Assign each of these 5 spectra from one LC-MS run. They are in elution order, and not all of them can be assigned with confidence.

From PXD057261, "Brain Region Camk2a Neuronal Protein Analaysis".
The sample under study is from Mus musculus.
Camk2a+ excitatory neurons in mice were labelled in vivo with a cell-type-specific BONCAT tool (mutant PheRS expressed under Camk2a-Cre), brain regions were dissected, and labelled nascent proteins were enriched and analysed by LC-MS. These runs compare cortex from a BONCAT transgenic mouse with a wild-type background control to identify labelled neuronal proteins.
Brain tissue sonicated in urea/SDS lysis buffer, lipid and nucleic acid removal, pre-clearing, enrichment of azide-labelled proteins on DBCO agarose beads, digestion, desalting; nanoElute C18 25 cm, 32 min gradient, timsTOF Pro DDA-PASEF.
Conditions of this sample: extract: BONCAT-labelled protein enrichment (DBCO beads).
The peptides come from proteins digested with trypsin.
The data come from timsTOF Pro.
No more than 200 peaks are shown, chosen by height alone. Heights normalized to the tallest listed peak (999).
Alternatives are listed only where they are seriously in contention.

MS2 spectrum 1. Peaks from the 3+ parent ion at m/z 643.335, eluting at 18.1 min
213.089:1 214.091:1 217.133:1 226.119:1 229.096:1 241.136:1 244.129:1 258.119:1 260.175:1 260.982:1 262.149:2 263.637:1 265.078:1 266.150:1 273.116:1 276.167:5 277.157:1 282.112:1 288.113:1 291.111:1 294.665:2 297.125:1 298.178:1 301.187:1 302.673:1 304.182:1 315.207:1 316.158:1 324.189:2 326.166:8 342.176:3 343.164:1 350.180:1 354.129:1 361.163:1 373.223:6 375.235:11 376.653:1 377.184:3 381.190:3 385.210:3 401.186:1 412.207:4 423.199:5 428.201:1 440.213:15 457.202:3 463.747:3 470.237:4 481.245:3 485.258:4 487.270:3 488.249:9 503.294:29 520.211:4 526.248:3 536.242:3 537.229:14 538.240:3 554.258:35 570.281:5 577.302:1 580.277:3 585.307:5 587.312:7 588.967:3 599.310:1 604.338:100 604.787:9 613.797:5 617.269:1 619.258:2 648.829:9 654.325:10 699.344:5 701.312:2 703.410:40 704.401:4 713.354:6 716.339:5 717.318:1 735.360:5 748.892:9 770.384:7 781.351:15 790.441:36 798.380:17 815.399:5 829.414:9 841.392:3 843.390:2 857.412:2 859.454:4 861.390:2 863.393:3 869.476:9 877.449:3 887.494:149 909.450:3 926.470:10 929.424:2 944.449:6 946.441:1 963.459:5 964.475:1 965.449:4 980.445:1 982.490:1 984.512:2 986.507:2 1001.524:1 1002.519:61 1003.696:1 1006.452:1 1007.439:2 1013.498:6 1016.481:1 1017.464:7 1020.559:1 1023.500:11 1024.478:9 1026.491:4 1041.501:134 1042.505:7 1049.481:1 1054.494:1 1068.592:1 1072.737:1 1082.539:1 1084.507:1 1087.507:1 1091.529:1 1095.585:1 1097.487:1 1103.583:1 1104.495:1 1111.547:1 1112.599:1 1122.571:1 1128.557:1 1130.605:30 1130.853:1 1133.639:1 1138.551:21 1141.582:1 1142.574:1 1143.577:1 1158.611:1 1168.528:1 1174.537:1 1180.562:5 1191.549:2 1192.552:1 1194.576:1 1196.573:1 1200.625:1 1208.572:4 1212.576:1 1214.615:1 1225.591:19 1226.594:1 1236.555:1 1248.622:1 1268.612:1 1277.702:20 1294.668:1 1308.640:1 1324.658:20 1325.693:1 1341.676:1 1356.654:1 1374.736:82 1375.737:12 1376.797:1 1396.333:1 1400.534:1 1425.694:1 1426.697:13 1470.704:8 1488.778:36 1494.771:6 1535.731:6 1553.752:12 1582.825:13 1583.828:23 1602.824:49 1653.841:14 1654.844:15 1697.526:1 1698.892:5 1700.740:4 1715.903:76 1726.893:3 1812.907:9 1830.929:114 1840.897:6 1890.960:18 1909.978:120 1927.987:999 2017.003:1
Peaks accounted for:
m/z 276.167: y2
m/z 375.235: y3
m/z 503.294: y4
m/z 604.338: y5
m/z 302.673: y5^2+
m/z 703.410: y6
m/z 790.441: y7
m/z 887.494: y8
m/z 1002.519: y9
m/z 1130.605: y10
m/z 1374.736: y12
m/z 1488.778: y13
m/z 1602.824: y14
m/z 1715.903: y15
m/z 1830.929: y16
m/z 213.089: b2
m/z 326.166: b3
m/z 440.213: b4
m/z 554.258: b5
m/z 798.380: b7
m/z 926.470: b8
m/z 1041.501: b9
m/z 1138.551: b10
m/z 1225.591: b11
m/z 1324.658: b12
m/z 1425.694: b13
m/z 713.354: b13^2+
m/z 1553.752: b14
m/z 877.449: b16^2+
m/z 587.312: y5-NH3
m/z 869.476: y8-H2O
m/z 984.512: y9-H2O
m/z 1112.599: y10-H2O
m/z 1698.892: y15-NH3
m/z 1812.907: y16-H2O
m/z 536.242: b5-H2O
m/z 537.229: b5-NH3
m/z 781.351: b7-NH3
m/z 909.450: b8-NH3
m/z 1023.500: b9-H2O
m/z 1024.478: b9-NH3
m/z 604.787: b11-NH3^2+
m/z 1535.731: b14-H2O
m/z 298.178: a3
m/z 770.384: a7
m/z 1013.498: a9
m/z 1927.987: precursor
m/z 244.129: KD internal
m/z 342.176: LNN internal
m/z 343.164: DLN internal
m/z 373.223: PFK internal
m/z 385.210: PSVT internal
m/z 457.202: DLNN internal
m/z 488.249: PFKD internal
m/z 585.307: PFKDP internal
m/z 214.091: b2 13C
m/z 1042.505: b9 13C
m/z 1226.594: b11 13C
m/z 1375.737: y12 13C
Likeliest peptide: PDLNNPFKDPSVTQVTR
How sure: very strong, 99%
Competing matches: n/a
Chemical formula: C84H134N24O28; Taxon: Mus musculus; Precursor neutral mass: 1926.983 Da

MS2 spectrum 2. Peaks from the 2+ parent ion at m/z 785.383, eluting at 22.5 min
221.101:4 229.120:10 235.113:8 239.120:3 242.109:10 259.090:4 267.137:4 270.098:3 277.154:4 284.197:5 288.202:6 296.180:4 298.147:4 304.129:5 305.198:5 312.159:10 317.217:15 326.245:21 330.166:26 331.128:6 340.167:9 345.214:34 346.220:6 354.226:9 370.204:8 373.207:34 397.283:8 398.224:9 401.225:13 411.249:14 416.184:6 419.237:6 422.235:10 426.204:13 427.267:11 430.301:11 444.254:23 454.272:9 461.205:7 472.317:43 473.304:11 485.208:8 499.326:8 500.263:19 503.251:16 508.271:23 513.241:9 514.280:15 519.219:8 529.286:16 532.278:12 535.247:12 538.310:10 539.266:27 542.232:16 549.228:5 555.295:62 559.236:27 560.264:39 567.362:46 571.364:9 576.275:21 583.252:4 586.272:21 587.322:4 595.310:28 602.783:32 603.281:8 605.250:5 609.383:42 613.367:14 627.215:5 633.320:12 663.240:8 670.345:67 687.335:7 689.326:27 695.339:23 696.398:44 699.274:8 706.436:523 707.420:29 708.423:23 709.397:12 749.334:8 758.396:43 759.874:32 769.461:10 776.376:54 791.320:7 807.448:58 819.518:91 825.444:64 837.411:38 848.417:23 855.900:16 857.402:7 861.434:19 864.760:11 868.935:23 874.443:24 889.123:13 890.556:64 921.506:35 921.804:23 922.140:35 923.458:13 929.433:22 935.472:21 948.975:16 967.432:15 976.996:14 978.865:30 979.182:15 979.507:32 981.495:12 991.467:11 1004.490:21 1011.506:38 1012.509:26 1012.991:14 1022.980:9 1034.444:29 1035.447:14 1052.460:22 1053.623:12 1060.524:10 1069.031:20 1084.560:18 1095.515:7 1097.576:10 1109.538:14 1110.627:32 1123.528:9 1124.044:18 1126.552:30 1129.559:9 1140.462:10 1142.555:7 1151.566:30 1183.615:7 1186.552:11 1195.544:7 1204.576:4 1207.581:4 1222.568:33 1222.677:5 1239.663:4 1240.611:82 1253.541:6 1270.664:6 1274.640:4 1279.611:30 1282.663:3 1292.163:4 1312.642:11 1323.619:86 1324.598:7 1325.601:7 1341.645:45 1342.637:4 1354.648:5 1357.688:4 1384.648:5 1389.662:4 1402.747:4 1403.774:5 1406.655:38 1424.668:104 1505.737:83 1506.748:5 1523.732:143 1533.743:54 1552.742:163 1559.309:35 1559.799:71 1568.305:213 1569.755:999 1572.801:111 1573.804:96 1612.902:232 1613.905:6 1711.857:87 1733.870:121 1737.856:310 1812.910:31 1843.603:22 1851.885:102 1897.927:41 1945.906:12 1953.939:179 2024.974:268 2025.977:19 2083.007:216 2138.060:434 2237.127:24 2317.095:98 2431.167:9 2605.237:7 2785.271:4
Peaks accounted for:
m/z 317.217: y3
m/z 430.301: y4
m/z 567.362: y5
m/z 696.398: y6
m/z 825.444: y7
m/z 1126.552: y9
m/z 1240.611: y10
m/z 1341.645: y11
m/z 229.120: b2
m/z 330.166: b3
m/z 559.236: b5
m/z 1140.462: b9
m/z 1253.541: b10
m/z 1324.598: b11
m/z 1109.538: y9-NH3
m/z 1222.568: y10-H2O
m/z 1323.619: y11-H2O
m/z 312.159: b3-H2O
m/z 426.204: b4-H2O
m/z 776.376: precursor-H2O^2+
m/z 1569.755: precursor
m/z 1325.601: b11 13C
m/z 1342.637: y11 13C
Likeliest peptide: [Formyl]-SLTNDWEEHLAVK
How sure: very weak, 35%
Competing matches: n/a
Precursor neutral mass: 1568.751 Da

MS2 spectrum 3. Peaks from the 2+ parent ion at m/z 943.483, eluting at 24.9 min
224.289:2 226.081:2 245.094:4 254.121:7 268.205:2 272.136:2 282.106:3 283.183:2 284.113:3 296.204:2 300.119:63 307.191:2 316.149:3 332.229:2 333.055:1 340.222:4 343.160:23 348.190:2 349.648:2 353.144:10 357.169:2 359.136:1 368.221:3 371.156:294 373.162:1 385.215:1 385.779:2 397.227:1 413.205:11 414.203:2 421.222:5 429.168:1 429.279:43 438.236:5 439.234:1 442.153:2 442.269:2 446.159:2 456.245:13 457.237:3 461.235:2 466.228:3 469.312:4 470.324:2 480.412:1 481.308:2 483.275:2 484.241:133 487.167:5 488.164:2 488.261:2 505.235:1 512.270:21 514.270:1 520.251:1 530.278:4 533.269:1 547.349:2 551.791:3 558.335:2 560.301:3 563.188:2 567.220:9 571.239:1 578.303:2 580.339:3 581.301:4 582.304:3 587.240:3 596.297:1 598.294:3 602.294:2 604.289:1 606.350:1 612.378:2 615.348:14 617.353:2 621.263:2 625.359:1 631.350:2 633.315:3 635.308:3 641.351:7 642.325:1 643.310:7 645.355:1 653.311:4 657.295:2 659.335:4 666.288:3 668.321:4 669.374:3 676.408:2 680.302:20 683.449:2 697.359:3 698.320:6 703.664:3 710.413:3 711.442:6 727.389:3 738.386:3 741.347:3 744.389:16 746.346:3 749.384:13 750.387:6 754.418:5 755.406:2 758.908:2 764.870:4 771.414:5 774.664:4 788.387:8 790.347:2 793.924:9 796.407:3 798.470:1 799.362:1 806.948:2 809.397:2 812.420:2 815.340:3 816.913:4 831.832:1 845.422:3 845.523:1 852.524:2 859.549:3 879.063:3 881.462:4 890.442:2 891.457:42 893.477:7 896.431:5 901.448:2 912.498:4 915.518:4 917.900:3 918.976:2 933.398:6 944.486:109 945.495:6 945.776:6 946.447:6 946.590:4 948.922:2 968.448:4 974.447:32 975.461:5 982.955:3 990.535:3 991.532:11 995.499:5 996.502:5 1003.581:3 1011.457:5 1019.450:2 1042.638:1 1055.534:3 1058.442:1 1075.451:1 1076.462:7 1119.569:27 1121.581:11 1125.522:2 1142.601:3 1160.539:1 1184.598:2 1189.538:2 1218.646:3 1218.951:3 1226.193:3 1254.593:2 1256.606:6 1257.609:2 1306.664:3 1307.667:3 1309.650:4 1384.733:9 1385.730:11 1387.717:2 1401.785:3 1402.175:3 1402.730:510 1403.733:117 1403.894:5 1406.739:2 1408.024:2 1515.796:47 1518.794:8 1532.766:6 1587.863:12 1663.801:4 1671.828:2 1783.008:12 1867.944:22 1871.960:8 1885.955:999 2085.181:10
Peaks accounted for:
m/z 332.229: y3
m/z 429.279: y4
m/z 615.348: y6
m/z 744.389: y7
m/z 891.457: y8
m/z 990.535: y9
m/z 1119.569: y10
m/z 1218.646: y11
m/z 1402.730: y13
m/z 1515.796: y14
m/z 793.924: y15^2+
m/z 300.119: b3
m/z 371.156: b4
m/z 484.241: b5
m/z 668.321: b7
m/z 896.431: b9
m/z 995.499: b10
m/z 282.106: b3-H2O
m/z 353.144: b4-H2O
m/z 466.228: b5-H2O
m/z 749.384: b8-H2O
m/z 343.160: a4
m/z 456.245: a5
m/z 1885.955: precursor
m/z 316.149: SVE internal
m/z 413.205: PSVE internal
m/z 512.270: PSVEV internal
m/z 750.387: b8-H2O 13C
m/z 996.502: b10 13C
m/z 1403.733: y13 13C
Likeliest peptide: [Formyl]-VGDAIPSVEVFEGEPGKK
How sure: weak, 40%
Competing matches: n/a
Precursor neutral mass: 1884.951 Da

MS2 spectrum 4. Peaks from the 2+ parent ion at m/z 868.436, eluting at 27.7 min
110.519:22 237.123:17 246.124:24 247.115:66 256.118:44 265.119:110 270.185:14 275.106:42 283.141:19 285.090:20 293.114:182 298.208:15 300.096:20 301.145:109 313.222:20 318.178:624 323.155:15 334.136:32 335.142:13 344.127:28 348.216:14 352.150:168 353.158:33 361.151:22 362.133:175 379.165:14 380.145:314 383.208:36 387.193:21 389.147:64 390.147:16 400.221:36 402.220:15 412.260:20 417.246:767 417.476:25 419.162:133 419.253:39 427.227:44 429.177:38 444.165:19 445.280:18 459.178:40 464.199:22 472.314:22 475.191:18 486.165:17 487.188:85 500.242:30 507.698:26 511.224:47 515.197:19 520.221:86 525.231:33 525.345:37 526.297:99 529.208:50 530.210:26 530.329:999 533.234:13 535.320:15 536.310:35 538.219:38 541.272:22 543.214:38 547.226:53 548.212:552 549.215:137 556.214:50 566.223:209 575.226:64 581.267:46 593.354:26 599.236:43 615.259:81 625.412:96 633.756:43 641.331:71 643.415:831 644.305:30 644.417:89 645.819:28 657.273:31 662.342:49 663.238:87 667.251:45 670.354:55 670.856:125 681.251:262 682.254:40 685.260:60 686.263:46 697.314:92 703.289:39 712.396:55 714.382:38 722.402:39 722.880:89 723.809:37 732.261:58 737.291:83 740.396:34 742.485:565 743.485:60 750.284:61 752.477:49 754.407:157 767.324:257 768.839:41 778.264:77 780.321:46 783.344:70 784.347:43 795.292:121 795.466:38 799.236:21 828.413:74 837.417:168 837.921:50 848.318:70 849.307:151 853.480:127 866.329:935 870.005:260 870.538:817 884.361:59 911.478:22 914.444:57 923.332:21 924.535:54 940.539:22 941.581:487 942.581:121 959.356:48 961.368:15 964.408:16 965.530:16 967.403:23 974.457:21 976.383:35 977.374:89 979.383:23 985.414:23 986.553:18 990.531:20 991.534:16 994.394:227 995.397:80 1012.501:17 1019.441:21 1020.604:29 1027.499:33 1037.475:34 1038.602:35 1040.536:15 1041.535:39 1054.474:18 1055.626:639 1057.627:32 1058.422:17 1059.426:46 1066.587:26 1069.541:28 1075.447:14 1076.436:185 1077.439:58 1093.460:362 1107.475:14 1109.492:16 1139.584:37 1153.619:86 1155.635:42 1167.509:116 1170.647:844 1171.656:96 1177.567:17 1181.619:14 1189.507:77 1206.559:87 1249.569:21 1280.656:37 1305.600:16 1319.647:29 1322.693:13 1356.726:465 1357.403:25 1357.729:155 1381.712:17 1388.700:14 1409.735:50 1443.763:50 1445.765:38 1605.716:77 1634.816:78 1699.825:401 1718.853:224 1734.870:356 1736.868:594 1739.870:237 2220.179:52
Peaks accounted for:
m/z 318.178: y3
m/z 417.246: y4
m/z 530.329: y5
m/z 643.415: y6
m/z 742.485: y7
m/z 870.538: y8
m/z 941.581: y9
m/z 1055.626: y10
m/z 1170.647: y11
m/z 1356.726: y12
m/z 1443.763: y13
m/z 293.114: b2
m/z 380.145: b3
m/z 566.223: b4
m/z 681.251: b5
m/z 795.292: b6
m/z 866.329: b7
m/z 994.394: b8
m/z 1093.460: b9
m/z 1206.559: b10
m/z 400.221: y4-NH3
m/z 1038.602: y10-NH3
m/z 1153.619: y11-NH3
m/z 670.354: y12-NH3^2+
m/z 275.106: b2-H2O
m/z 362.133: b3-H2O
m/z 548.212: b4-H2O
m/z 663.238: b5-H2O
m/z 778.264: b6-NH3
m/z 848.318: b7-H2O
m/z 849.307: b7-NH3
m/z 976.383: b8-H2O
m/z 977.374: b8-NH3
m/z 1075.447: b9-H2O
m/z 1076.436: b9-NH3
m/z 1189.507: b10-NH3
m/z 265.119: a2
m/z 352.150: a3
m/z 389.147: SWD internal
m/z 390.147: SWD internal 13C
m/z 549.215: b4-H2O 13C
m/z 644.417: y6 13C
m/z 682.254: b5 13C
m/z 743.485: y7 13C
m/z 942.581: y9 13C
m/z 995.397: b8 13C
m/z 1077.439: b9-NH3 13C
m/z 1171.656: y11 13C
m/z 1357.729: y12 13C
Likeliest peptide: T[Formyl]YSWDNAQVILVGNK
How sure: very weak, 25%
Competing matches: [Formyl]-TYSWDNAQVILVGNK (very weak, 10%); [Formyl]-TYSWDNAQVLLVGNK (very weak, 10%)
Precursor neutral mass: 1734.857 Da

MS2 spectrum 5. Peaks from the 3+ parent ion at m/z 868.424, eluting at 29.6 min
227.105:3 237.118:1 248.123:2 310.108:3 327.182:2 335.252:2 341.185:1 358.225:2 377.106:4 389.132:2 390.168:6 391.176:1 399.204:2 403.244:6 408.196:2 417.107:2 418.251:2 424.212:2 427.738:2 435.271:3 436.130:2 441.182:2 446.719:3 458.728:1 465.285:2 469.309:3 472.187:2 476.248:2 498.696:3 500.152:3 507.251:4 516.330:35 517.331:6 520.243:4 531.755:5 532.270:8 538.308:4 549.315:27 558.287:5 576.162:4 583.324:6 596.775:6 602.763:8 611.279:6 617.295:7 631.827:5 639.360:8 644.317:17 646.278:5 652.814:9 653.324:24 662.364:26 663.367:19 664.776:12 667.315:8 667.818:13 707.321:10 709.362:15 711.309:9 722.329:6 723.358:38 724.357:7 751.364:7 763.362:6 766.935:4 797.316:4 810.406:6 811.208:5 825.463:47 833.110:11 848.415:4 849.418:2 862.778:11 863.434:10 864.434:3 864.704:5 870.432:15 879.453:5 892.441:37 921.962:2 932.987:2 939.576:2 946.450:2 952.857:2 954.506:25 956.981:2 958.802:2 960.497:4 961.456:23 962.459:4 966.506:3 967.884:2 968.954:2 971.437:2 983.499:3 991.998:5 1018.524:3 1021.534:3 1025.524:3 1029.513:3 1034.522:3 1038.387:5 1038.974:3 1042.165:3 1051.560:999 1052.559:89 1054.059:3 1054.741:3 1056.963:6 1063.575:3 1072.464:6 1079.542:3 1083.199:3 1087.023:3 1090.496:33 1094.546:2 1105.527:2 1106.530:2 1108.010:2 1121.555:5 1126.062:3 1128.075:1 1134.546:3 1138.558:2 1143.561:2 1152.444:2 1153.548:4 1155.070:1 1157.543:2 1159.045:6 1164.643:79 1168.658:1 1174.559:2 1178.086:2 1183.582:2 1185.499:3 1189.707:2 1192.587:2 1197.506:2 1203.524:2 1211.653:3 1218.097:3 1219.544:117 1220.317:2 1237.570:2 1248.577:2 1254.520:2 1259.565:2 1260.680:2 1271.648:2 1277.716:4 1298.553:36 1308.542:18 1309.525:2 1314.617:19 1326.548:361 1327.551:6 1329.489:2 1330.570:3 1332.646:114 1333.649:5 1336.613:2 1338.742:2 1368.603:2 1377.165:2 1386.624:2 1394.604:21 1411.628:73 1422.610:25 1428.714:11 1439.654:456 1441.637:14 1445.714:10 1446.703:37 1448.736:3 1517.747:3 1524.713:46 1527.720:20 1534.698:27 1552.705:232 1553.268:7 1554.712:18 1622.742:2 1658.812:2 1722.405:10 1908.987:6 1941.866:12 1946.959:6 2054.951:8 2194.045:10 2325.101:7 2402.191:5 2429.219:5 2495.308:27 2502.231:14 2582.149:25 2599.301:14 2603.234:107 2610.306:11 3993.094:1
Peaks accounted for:
m/z 435.271: y3
m/z 549.315: y4
m/z 825.463: y6
m/z 954.506: y7
m/z 1051.560: y8
m/z 1164.643: y9
m/z 1277.716: y10
m/z 1174.559: y18^2+
m/z 403.244: b3
m/z 516.330: b4
m/z 1197.506: b9
m/z 1326.548: b10
m/z 1552.705: b12
m/z 1941.866: b15
m/z 971.437: b15^2+
m/z 2054.951: b16
m/z 1308.542: b10-H2O
m/z 1309.525: b10-NH3
m/z 1422.610: b11-NH3
m/z 711.309: b11-H2O^2+
m/z 1534.698: b12-H2O
m/z 1298.553: a10
m/z 1524.713: a12
m/z 227.105: PE internal
m/z 390.168: PEY internal
m/z 520.243: EYLN internal
m/z 617.295: PEYLN internal
m/z 517.331: b4 13C
m/z 1052.559: y8 13C
m/z 1327.551: b10 13C
Likeliest peptide: RVFIM[Dioxidation]DNC[Carbamidomethyl]EELIPEYLNFIR
How sure: weak, 40%
Competing matches: n/a
Precursor neutral mass: 2602.250 Da